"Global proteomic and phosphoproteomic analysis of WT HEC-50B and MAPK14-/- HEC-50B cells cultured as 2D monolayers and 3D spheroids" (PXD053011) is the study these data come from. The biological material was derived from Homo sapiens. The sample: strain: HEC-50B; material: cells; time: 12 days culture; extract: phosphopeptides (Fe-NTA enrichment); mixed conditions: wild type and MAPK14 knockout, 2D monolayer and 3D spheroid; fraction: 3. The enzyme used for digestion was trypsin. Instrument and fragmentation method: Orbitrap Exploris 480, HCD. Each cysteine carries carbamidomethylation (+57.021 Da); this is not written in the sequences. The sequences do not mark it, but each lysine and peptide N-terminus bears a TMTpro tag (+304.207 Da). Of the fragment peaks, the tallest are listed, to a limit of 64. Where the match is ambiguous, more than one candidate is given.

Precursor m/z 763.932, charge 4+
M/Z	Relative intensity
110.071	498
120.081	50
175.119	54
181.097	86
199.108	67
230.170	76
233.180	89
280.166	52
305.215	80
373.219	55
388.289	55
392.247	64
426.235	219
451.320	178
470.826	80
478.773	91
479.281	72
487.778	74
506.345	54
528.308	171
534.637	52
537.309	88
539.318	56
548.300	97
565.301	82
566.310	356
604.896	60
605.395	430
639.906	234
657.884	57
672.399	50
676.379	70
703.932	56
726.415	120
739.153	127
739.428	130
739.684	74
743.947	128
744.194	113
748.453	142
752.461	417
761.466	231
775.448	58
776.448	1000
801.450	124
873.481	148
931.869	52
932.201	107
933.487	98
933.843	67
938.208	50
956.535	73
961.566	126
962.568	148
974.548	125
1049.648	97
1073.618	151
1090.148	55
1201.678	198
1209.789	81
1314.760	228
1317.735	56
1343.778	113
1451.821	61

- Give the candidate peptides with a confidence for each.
  SSSPLPTVQLHPQS(+79.97)PTAGKK (confident)

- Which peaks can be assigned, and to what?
  110.071 -> H immonium, 181.097 -> internal-PT-H2O, 199.108 -> internal-PT, 305.215 -> whole tag, 392.247 -> b(1), 426.235 -> internal-PTVQ, 451.320 -> y(1), 470.826 -> y(3)^2, 479.281 -> b(2), 506.345 -> y(4)^2, 534.637 -> y(9)^3, 539.318 -> internal-PTVQL, 548.300 -> b(3)-H2O, 566.310 -> b(3), 605.395 -> y(6)^2, 639.906 -> y(7)-H3PO4^2, 676.379 -> internal-PTVQLH, 703.932 -> y(8)-H3PO4^2, 726.415 -> b(11)^2, 748.453 -> a(5), 752.461 -> y(9)-H3PO4^2, 776.448 -> b(5), 801.450 -> y(9)^2, 873.481 -> b(14)-H3PO4^2, 956.535 -> b(7)-H2O, 974.548 -> b(7), 1073.618 -> b(8), 1090.148 -> y(15)-H3PO4^2, 1201.678 -> b(9), 1209.789 -> y(6), 1314.760 -> b(10), 1451.821 -> b(11)

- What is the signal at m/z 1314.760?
  m/z 1314.760 is assigned as b(10), that is, the first 10 residues (SSSPLPTVQL), charge 1+.

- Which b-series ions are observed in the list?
  b1, b2, b3, b5, b7, b8, b9, b10 and b11.

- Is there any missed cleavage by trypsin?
  1, namely after K19.